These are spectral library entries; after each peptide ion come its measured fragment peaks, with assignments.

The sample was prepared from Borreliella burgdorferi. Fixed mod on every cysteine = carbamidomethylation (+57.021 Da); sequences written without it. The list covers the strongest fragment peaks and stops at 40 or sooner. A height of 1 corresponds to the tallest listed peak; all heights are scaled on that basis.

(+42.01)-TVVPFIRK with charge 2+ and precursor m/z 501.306
84.045	0.08
84.081	0.16 (imm. K-NH3)
86.097	1.00 (imm. L/I)
102.055	0.05
110.072	0.07
120.081	0.26 (imm. F)
129.103	0.27 (y1-H2O)
130.087	0.13 (y1-NH3)
147.113	0.18 (y1)
186.124	0.08
199.181	0.04
204.135	0.34
213.087	0.10
227.176	0.05
233.165	0.08
241.082	0.05
303.204	0.17
326.172	0.10
354.167	0.14
388.222	0.04
411.261	0.07 (a4)
439.256	0.12 (b4)
444.764	0.32
450.272	0.21
458.762	0.18
467.251	0.05
473.241	0.05
507.245	0.05
552.341	0.08
563.357	0.15
586.325	0.11 (b5)
677.843	0.06
685.394	0.15
692.400	0.09
699.410	0.12 (b6)
763.339	0.05
785.422	0.04
803.432	0.57
876.423	0.06
888.521	0.33
Probability: 90%